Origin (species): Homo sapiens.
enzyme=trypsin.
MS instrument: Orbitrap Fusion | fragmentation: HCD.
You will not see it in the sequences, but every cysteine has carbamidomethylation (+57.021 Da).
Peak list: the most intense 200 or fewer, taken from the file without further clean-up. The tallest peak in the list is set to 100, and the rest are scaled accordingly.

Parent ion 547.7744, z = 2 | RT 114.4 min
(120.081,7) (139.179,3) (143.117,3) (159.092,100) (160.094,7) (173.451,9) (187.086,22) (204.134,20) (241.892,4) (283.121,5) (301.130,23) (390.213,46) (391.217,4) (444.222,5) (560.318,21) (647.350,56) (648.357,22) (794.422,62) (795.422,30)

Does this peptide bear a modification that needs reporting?
Negative.

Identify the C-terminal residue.
Lysine, written K.

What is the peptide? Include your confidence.
GGWFSGLWGK
Confidence in the match: confident

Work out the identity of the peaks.
imm. F at 120.081, imm. W at 159.092, imm. W M+1 at 160.094, y2 at 204.134, b3-H2O at 283.121, b3 at 301.130, y3 at 390.213, y3 M+1 at 391.217, int. SGLW at 444.222, y5 at 560.318, y6 at 647.350, y6 M+1 at 648.357, y7 at 794.422, y7 M+1 at 795.422

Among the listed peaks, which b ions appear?
b3.

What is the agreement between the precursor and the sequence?
The error is -0.2 ppm, given a calculated m/z of 547.7745.

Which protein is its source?
Intermembrane lipid transfer protein VPS13C (VPS13C, Q709C8), residues 471 to 480.